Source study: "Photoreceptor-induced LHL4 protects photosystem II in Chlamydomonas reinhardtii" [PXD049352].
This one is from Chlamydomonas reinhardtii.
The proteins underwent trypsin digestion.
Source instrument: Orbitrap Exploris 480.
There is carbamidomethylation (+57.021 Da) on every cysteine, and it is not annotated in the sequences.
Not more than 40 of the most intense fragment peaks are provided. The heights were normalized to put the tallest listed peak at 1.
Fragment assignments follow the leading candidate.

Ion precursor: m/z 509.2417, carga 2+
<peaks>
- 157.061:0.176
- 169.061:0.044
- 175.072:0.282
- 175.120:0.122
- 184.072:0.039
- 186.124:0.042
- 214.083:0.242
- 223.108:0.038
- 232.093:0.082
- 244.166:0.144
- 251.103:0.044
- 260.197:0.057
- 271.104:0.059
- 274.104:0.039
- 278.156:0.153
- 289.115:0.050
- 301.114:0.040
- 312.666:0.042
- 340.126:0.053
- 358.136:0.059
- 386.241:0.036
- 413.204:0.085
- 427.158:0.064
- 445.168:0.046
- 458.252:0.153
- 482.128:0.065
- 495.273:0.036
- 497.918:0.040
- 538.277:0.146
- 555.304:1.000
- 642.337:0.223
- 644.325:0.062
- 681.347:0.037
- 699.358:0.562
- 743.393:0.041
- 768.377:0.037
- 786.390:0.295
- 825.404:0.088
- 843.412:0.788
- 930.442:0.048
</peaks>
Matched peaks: 175.120 y1, 458.252 y3, 555.304 y4, 642.337 y5, 699.358 y6, 786.390 y7, 843.412 y8, 930.442 y9, 175.072 b2, 232.093 b3, 538.277 y4-NH3, 312.666 y5-H2O++, 681.347 y6-H2O, 768.377 y7-H2O, 825.404 y8-H2O, 413.204 y8-H2O++, 157.061 b2-H2O, 214.083 b3-H2O, 301.114 b4-H2O, 358.136 b5-H2O, 445.168 b6-H2O, 289.115 internal-SGSG
Best match: SSGSGSPPWR 99%
Molecular formula: C43H64N14O15
Mass error: +1.3 ppm
Intensity explained: 81%
Bond coverage: 8 of 9
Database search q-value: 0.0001
Source protein: Uncharacterized protein (CHLRE_06g266900v5, A0A2K3DN15)
Residues: 290-299
Protein's organism: Chlamydomonas reinhardtii
Order taken from the database: P8-W9